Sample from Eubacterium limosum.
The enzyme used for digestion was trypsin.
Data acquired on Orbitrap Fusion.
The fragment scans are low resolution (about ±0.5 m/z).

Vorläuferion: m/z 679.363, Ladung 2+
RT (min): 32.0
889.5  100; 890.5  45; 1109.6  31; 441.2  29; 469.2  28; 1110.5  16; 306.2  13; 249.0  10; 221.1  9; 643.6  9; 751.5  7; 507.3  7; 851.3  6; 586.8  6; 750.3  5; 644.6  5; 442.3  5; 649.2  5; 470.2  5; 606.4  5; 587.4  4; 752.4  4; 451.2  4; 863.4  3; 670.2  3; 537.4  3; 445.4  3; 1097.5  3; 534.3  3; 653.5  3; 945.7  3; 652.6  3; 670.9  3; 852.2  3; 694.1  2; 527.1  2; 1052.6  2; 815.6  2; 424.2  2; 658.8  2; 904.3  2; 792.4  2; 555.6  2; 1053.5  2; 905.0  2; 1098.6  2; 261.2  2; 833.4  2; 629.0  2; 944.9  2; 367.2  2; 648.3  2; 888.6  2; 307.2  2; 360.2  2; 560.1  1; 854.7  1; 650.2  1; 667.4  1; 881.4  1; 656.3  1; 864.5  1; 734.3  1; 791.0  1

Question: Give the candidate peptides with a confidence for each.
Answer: TFGYPSVVFVNK
Match confidence: 99%
Other contenders: none

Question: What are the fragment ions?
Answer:
mz,ion
221.1,a2
249.0,b2
261.2,y2
306.2,b3
441.2,a4
445.4,y8(2+)
451.2,b4-H2O
469.2,b4
470.2,b4 M+1
507.3,y4
606.4,y5
752.4,b7
792.4,y7
889.5,y8
890.5,y8 M+1
1052.6,y9
1053.5,y9 M+1
1097.5,b10
1098.6,b10 M+1
1109.6,y10
1110.5,y10 M+1